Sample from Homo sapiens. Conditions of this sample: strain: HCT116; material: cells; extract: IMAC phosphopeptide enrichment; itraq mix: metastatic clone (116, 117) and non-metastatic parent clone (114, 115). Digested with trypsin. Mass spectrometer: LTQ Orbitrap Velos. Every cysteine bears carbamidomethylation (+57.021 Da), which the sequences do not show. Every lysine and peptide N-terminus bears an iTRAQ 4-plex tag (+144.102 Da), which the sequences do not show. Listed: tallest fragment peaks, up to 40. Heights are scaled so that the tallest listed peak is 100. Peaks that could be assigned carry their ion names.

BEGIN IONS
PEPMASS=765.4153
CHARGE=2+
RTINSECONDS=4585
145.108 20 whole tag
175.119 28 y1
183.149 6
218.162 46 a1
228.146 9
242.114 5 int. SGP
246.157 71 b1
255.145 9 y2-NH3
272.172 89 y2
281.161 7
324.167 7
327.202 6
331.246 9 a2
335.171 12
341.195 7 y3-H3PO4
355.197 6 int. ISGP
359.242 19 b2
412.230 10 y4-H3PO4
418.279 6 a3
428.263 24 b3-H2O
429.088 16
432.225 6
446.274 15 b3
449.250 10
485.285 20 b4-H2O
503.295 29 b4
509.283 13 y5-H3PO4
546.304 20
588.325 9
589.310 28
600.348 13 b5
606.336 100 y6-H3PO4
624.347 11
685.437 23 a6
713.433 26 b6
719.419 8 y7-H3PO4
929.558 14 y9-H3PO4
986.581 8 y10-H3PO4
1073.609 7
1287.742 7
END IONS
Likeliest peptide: TISGPLIPPAS(ph)PR
Conf.: 99%
Modifications: phosphorylation on S11
Theoretical neutral mass: 1528.8136 Da
Precursor error: +1.6 ppm
Organism: Homo sapiens
Residues the ladder does not order: I7-S11